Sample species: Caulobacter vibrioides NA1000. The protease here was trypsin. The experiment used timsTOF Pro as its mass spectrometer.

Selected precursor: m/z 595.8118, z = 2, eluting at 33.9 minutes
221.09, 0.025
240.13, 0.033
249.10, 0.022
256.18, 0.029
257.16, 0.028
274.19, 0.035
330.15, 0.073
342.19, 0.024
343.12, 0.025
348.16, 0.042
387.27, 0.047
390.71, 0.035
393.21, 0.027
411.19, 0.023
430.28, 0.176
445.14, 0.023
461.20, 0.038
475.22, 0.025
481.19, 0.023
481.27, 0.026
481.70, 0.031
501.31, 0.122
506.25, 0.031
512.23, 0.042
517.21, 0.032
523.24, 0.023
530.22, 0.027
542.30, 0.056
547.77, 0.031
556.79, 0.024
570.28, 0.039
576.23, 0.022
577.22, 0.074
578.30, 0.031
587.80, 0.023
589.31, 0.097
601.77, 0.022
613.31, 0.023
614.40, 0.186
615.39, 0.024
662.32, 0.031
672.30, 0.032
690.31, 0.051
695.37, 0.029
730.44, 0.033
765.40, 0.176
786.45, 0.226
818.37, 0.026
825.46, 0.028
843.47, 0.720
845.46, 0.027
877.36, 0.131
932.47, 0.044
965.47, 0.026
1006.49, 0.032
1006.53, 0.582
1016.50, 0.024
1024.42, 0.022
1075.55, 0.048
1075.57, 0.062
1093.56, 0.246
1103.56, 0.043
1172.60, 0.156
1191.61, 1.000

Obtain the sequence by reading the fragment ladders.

The 2+ precursor at m/z 595.8118 corresponds to a neutral mass of 1189.609 Da.

Reading from the C-terminal end, the y series starts at water plus a proton (19.018):
y2 274.19: +255.17 = a mass that would fit R + V
y 430.28: +156.09 = a mass that would fit R, or G + V
y 501.31: +71.03 = A
y 614.40: +113.09 = L/I
y 786.45: +172.05 = a mass that would fit D + G
y 843.47: +57.02 = G
y 1006.53: +163.06 = Y
y 1093.56: +87.03 = S
Mass difference, last y ion to MH+: 97.06 = P

The b series goes from the N-terminus, and its starting value is a proton (1.007):
b 348.16: +347.15 = residues not identified by this step
b 577.22: +229.06 = a mass that would fit D + N
b 690.31: +113.09 = L/I
b 818.37: +128.06 = a mass that would fit Q, or A + G
b 1016.50: +198.13 = a mass that would fit V + V
Step from the last b ion to MH+ less water: 156.11 = R

Given the precursor mass, the b ion at 818.37 and the y ion at 430.28 break bonds that are 57.03 apart: G
Given the precursor mass, the b ion at 818.37 and the y ion at 274.19 break bonds that are 99.06 apart: V
Given the precursor mass, the b ion at 1016.50 and the y ion at 274.19 break bonds that are 99.07 apart: V

Sequence with mass gaps: PSYG[gap 172.05]LAGVVR. L = Leu or Ile.

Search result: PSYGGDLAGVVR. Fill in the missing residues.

GD accounts for the 172.05 gap (calc. 172.048).
Peptide mass: 1189.609 Da (calculated).

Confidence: 0.99
Annotated peaks:
y2 274.19
y4 430.28
y5 501.31
y6 614.40
y8 786.45
y9 843.47
y10 1006.53
y11 1093.56
b3 348.16
b6 577.22
b7 690.31
b9 818.37
b11 1016.50
y2-NH3 257.16
y9-H2O 825.46
y11-H2O 1075.55
b3-H2O 330.15
b7-H2O 672.30
int YG 221.09